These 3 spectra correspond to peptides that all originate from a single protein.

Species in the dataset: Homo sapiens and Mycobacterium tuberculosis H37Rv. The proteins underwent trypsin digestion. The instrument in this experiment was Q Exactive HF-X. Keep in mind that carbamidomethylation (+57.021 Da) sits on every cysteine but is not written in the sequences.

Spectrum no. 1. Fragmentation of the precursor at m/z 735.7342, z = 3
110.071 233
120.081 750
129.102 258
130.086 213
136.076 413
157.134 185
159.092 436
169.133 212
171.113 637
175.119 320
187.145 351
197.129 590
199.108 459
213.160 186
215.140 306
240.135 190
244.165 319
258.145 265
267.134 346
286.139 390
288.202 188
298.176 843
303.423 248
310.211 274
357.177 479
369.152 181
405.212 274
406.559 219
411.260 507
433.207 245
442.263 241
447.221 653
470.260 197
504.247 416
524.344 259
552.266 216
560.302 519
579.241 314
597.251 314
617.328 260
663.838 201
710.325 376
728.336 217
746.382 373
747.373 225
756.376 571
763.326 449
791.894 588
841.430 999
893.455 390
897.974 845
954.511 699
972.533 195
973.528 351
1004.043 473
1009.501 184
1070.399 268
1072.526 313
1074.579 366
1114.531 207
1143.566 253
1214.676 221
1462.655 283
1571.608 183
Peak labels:
m/z 841.430: y(16)^2
m/z 897.974: y(17)^2
m/z 298.176: b(3)
m/z 954.511: y(18)^2
m/z 171.113: a(2)
m/z 791.894: y(15)^2
m/z 756.376: y(14)^2
m/z 411.260: b(4)
m/z 1004.043: y(19)^2
m/z 199.108: b(2)
m/z 1074.579: y(10)
m/z 973.528: y(9)
m/z 175.119: y(1)
m/z 310.211: internal PVI
m/z 258.145: internal VTG
m/z 524.344: b(5)
m/z 110.071: imm H
m/z 747.373: y(14)-H2O^2
m/z 663.838: y(12)^2
m/z 240.135: internal VTG-H2O
m/z 288.202: y(2)
Best match: TPVILVAGQDHTDEVTGALLR
Confidence in the match: 99%

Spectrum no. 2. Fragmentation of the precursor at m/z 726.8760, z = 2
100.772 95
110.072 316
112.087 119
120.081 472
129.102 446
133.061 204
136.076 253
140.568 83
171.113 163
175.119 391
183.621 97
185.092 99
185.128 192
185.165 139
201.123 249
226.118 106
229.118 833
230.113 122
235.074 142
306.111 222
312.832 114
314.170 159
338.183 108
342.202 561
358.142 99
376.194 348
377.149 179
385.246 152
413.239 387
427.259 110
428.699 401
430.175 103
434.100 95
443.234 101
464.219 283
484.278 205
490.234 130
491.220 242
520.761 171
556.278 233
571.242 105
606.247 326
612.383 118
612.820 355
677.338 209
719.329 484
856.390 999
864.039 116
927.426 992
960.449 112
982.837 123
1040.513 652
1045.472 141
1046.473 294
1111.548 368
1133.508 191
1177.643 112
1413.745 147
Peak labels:
m/z 856.390: y(7)
m/z 927.426: y(8)
m/z 229.118: b(2)
m/z 1040.513: y(9)
m/z 342.202: b(3)
m/z 719.329: y(6)
m/z 428.699: y(7)^2
m/z 175.119: y(1)
m/z 413.239: b(4)
m/z 1111.548: y(10)
m/z 612.820: y(11)^2
m/z 376.194: y(3)
m/z 606.247: y(5)
m/z 110.072: imm H
m/z 464.219: y(8)^2
m/z 201.123: a(2)
m/z 491.220: y(4)
m/z 556.278: y(10)^2
m/z 677.338: y(12)^2
m/z 185.128: internal LA
m/z 520.761: y(9)^2
m/z 314.170: internal ELA
m/z 385.246: a(4)
m/z 112.087: imm R-NH3
Best match: VELALAHLDDNSR
Confidence in the match: 99%

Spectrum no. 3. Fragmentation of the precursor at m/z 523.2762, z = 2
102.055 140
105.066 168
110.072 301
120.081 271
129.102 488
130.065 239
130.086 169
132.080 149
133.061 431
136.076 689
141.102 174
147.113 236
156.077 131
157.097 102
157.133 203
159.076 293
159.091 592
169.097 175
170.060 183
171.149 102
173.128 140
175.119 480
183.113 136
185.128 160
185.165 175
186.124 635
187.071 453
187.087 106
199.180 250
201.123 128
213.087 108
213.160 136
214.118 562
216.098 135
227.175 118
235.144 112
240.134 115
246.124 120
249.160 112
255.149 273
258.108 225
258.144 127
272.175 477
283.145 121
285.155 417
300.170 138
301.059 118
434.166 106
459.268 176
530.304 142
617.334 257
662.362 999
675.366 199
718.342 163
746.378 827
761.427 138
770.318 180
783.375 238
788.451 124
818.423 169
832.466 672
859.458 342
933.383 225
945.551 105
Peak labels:
m/z 746.378: y(8)
m/z 159.091: imm W
m/z 175.119: y(1)
m/z 272.175: a(2)
m/z 285.155: internal GGGL
m/z 859.458: y(9)
m/z 617.334: y(7)
m/z 459.268: y(5)
m/z 530.304: y(6)
m/z 102.055: imm E
m/z 300.170: b(2)
m/z 216.098: internal SAG
Best match: WLESAGGGLR
Confidence in the match: 99%

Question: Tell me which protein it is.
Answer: Zinc chaperone Rv0106 (Rv0106, P9WPI5, Mycobacterium tuberculosis).

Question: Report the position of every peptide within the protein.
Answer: TPVILVAGQDHTDEVTGALLR (3-23), VELALAHLDDNSR (199-211), WLESAGGGLR (280-289).

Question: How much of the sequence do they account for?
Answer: 44/398 residues (11%).